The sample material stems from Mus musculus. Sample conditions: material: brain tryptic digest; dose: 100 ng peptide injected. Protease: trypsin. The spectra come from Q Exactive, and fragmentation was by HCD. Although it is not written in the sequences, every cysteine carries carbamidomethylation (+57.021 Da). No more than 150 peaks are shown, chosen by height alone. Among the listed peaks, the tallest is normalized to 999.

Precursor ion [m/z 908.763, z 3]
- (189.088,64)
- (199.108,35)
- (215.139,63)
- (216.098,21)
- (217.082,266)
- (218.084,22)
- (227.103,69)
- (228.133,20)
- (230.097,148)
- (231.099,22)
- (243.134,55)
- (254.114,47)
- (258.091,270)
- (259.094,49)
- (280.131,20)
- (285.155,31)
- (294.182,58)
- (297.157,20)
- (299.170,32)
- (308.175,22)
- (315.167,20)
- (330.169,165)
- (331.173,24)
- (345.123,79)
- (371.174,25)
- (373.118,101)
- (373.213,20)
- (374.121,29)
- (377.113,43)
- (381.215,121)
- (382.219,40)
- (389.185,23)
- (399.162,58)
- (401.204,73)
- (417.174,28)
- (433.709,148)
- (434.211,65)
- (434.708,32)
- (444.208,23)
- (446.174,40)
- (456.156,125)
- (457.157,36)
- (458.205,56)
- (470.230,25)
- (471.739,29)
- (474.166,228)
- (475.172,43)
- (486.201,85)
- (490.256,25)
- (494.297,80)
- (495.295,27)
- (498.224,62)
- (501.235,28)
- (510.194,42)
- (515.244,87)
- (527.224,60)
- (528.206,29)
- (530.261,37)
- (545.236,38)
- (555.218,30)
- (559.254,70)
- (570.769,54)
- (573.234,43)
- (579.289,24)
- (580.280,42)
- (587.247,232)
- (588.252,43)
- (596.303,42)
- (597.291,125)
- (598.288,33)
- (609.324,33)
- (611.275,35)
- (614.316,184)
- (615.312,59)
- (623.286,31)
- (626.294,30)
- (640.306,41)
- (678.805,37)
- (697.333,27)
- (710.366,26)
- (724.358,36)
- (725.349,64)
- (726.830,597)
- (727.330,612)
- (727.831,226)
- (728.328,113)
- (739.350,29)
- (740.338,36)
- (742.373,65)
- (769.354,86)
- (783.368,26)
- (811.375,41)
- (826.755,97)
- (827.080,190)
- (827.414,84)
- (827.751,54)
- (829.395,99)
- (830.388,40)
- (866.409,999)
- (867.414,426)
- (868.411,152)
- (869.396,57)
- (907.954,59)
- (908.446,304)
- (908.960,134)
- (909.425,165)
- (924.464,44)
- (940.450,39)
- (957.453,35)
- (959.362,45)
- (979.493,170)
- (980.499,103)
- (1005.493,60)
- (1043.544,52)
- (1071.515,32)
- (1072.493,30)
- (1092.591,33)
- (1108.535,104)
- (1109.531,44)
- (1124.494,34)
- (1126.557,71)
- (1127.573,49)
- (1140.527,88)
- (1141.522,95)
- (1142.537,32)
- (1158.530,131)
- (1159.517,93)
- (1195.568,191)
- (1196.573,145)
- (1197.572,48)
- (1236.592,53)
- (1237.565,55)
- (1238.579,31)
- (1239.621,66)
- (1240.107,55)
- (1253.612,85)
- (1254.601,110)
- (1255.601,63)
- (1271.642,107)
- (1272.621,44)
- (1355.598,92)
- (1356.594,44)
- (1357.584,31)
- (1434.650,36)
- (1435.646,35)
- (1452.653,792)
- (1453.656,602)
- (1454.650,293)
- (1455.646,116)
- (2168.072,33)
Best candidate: SEIANVQSGANSLPCSELPCDLSFK picked at isotope +1
Chance of being right: 90%
Modified residues: only the fixed ones; Formula: C114H183N31O42S2; Theoretical neutral mass: 2722.2578 Da; Backbone bonds with an ion: 19 of 24; Protein: Reticulon-4 (Rtn4, Q99P72); Protein's organism: Mus musculus; Measured neutral mass: 2723.267 Da (M+1 peak); Order not shown by the fragments: S1-E2, S8-N11, F24-K25
Matched peaks:
294.182 → y2
381.215 → y3
494.297 → y4
609.324 → y5
769.354 → y6
866.409 → y7
433.709 → y7^2
979.493 → y8
1108.535 → y9
1195.568 → y10
1355.598 → y11
1452.653 → y12
726.830 → y12^2
783.368 → y13^2
217.082 → b2
330.169 → b3
401.204 → b4
515.244 → b5
614.316 → b6
742.373 → b7
1071.515 → b11
1158.530 → b12
1434.650 → y12-H2O
498.224 → b5-NH3
596.303 → b6-H2O
597.291 → b6-NH3
724.358 → b7-H2O
725.349 → b7-NH3
869.396 → b9-NH3
1140.527 → b12-H2O
1141.522 → b12-NH3
1253.612 → b13-H2O
1254.601 → b13-NH3
189.088 → a2
215.139 → internal EI-CO
216.098 → internal QS
228.133 → internal VQ
230.097 → internal PC-CO
243.134 → internal EI
258.091 → internal PC
285.155 → internal ANV
297.157 → internal VQS-H2O
299.170 → internal IAN
315.167 → internal VQS
345.123 → internal PCS
371.174 → internal LPC
373.118 → internal PCD
377.113 → internal CSE
458.205 → internal SLPC
474.166 → internal PCSE
486.201 → internal LPCD
573.234 → internal PCDLS
587.247 → internal PCSEL
218.084 → b2 iso1
231.099 → internal PC-CO iso1
259.094 → internal PC iso1
331.173 → b3 iso1
374.121 → internal PCD iso1
382.219 → y3 iso1
434.211 → y7^2 iso1
475.172 → internal PCSE iso1
588.252 → internal PCSEL iso1
727.330 → y12^2 iso1
727.831 → y12^2 iso2
728.328 → y12^2 iso3
867.414 → y7 iso1
868.411 → y7 iso2
980.499 → y8 iso1
1109.531 → y9 iso1
1196.573 → y10 iso1
1197.572 → y10 iso2
1255.601 → b13-NH3 iso1
1356.594 → y11 iso1
1435.646 → y12-H2O iso1
1453.656 → y12 iso1
1454.650 → y12 iso2
1455.646 → y12 iso3